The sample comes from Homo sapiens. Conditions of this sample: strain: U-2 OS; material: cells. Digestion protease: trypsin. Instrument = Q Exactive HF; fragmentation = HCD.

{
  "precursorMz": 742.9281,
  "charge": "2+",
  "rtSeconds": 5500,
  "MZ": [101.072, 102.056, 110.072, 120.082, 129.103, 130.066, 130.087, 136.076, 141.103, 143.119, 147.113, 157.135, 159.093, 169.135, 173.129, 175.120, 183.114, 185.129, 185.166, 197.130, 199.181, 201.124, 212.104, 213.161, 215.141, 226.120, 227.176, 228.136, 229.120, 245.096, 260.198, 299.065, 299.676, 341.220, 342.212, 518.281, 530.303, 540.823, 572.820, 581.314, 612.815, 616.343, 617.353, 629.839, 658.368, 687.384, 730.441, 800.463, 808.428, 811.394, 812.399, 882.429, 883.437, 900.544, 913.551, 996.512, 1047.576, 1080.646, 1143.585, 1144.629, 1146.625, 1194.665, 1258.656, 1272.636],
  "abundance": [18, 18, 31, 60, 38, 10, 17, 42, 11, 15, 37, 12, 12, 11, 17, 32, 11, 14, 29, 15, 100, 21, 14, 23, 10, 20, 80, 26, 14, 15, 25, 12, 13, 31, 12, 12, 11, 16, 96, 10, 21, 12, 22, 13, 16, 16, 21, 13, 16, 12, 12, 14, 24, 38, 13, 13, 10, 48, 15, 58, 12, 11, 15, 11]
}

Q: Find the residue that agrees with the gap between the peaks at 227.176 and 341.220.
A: The residue mass of asparagine (N) is 114.043, which matches the gap of 114.044.

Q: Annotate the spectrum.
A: 147.113 y1, 260.198 y2, 518.281 y4, 617.353 y5, 730.441 y6, 900.544 y8, 1047.576 y9, 1144.629 y10, 572.820 y10++, 1258.656 y11, 629.839 y11++, 227.176 b2, 341.220 b3, 129.103 y1-H2O, 130.087 y1-NH3, 540.823 y10-CH4SO++, 199.181 a2, 102.056 imm(E)

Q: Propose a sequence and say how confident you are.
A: IINPM(ox)GLLVEELK, 99%